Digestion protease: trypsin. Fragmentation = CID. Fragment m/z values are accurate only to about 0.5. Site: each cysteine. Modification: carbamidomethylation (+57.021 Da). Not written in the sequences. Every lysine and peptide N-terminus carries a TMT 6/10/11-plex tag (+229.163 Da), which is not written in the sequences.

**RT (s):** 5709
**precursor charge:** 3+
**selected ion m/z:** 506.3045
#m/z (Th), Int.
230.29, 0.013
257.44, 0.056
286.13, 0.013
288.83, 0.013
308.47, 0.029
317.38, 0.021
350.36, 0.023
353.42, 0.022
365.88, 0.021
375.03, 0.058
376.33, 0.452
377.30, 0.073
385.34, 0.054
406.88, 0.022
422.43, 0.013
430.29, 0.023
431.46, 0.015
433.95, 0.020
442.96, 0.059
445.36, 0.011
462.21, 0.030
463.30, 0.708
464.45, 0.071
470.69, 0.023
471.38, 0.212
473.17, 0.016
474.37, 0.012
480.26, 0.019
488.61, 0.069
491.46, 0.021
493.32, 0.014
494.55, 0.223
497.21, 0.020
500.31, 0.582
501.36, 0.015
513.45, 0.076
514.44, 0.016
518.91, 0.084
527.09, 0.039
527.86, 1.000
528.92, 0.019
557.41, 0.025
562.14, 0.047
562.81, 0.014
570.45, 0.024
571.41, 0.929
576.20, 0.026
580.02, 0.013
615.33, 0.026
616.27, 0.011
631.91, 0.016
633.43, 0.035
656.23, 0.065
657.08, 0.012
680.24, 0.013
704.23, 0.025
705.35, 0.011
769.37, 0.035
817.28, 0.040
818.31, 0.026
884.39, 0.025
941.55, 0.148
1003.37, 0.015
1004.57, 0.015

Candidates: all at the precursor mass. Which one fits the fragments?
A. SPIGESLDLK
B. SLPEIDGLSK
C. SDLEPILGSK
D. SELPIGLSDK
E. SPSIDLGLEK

B; SLPEIDGLSK.

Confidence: 99%
Fragment ions: b8++ (527.86) | b9++ (571.41) | y2 (463.30) | prec-H2O+++ (500.31) | y1 (376.33) | b7++ (471.38) | b7 (941.55) | b8-H2O++ (518.91) | y1 13C (377.30) | y2 13C (464.45) | b4 (656.23) | b6++ (442.96) | b5++ (385.34) | y4 (633.43) | b5 (769.37) | y4-H2O (615.33) | b6 (884.39) | b2 (430.29) | b4 13C (657.08) | y4-H2O 13C (616.27)